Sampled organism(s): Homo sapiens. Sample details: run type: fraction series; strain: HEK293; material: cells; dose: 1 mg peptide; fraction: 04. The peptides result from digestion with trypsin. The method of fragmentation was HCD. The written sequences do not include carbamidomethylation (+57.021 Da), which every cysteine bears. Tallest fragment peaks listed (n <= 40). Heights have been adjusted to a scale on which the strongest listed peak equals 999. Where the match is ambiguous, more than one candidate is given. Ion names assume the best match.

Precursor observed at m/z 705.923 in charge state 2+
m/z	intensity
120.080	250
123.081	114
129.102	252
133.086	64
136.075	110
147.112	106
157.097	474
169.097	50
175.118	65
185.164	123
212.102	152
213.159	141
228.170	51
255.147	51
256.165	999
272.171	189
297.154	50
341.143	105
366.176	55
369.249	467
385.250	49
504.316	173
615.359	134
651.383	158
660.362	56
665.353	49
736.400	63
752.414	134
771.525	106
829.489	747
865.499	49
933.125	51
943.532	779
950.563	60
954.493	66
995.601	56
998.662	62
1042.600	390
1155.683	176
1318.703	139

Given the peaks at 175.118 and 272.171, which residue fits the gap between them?
Difference 97.053, in line with proline (P) (residue mass 97.053).

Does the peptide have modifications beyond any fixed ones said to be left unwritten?
Yes. To report: carbamylation on the N-terminus.

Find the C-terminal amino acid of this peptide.
Arginine, R.

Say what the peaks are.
{"y(1)": 175.118, "y(2)": 272.171, "y(3)": 385.250, "y(7)": 829.489, "y(8)": 943.532, "y(9)": 1042.600, "y(10)": 1155.683, "b(1)": 157.097, "b(2)": 256.165, "b(3)": 369.249, "y(2)-NH3": 255.147, "a(1)": 129.102, "a(2)": 228.170, "int. VL-CO": 185.164, "int. NP": 212.102, "int. VL": 213.159, "imm. F": 120.080}

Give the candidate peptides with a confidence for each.
(carb)-LVLVNPSFLLPR (high, 99%)
Likely interfering peptide: GEPGAAPLSAPAFSLVFPFLK, 3+, precursor 706.05. Ions: y(1) 147.112, b(4) 341.143, y(4) 504.316, y(5) 651.383, y(8) 950.563